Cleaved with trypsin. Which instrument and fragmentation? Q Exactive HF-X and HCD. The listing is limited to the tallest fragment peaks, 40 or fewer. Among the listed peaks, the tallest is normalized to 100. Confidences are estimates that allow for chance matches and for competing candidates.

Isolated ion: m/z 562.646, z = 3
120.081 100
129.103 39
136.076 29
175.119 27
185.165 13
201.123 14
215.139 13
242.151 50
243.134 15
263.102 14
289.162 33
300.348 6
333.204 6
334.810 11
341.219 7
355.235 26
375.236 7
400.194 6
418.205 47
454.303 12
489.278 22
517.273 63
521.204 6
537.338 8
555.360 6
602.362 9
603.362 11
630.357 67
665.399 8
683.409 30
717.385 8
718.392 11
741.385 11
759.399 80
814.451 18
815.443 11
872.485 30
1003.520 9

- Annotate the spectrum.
  y1 (175.12), internal VT (201.12), internal LE-CO (215.14), b2 (242.15), internal LE (243.13), y2 (289.16), internal QIV (341.22), b3 (355.24), y3-H2O (400.19), y3 (418.21), b4 (454.30), y4 (517.27), b5-H2O (537.34), y5 (630.36), b6-H2O (665.40), b6 (683.41), y6-H2O (741.39), y6 (759.40), b7 (814.45), y7 (872.49), y8 (1003.52)

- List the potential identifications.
  IQIVTQMLELVENR
Est. probability: 0.99